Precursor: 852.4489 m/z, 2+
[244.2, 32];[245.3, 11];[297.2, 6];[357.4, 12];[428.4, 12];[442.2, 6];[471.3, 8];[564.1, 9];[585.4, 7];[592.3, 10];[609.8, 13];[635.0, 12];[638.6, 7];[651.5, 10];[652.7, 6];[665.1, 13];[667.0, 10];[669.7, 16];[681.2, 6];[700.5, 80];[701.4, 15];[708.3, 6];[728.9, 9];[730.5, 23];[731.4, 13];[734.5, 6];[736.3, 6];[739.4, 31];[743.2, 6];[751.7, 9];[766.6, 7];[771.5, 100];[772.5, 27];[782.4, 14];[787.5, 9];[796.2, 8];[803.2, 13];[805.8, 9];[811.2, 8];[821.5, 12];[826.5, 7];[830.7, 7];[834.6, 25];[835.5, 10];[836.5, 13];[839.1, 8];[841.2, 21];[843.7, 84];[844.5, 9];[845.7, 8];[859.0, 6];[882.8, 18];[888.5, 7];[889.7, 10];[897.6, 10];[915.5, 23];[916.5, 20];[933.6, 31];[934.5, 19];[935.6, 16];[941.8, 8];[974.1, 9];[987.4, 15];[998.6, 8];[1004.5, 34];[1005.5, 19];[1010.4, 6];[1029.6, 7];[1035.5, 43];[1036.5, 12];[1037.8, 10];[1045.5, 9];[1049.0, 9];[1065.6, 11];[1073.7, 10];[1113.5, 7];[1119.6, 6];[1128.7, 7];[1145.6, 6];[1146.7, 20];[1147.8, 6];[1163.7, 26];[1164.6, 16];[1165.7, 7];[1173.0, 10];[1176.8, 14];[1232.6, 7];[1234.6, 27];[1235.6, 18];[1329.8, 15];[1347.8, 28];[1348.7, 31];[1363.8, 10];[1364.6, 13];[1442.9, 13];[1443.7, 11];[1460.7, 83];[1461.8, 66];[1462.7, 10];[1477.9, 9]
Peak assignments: 244.2: y2 | 357.4: y3 | 585.4: y5 | 700.5: y6 | 771.5: y7 | 1035.5: y9 | 1163.7: y10 | 1363.8: y12 | 1477.9: y13 | 739.4: y13²⁺ | 796.2: y14²⁺ | 933.6: b8 | 1004.5: b9 | 1119.6: b10 | 1347.8: b12 | 1460.7: b13 | 1145.6: y10-H2O | 1146.7: y10-NH3 | 651.5: b6-H2O | 915.5: b8-H2O | 987.4: b9-NH3 | 1329.8: b12-H2O | 442.2: a4 | 1234.6: y11 or b11 | 843.7: prec-H2O²⁺ | 701.4: y6 M+1 | 772.5: y7 M+1 | 1005.5: b9 M+1 | 1036.5: y9 M+1 | 1147.8: y10-NH3 M+1 | 1164.6: y10 M+1 | 1461.8: b13 M+1
Peptide call: LINEAQTYAN(deam)DILPK (prob. 0.98)
Error: +3.2 ppm | Intensity explained: 55% | Cleavages seen: 10 of 14 | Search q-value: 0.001 | Measured neutral mass: 1702.883 Da

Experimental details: The study's record names Bathymodiolus thermophilus and Bathymodiolus azoricus. Protein cleavage by trypsin. Fragment m/z values are accurate only to about 0.5.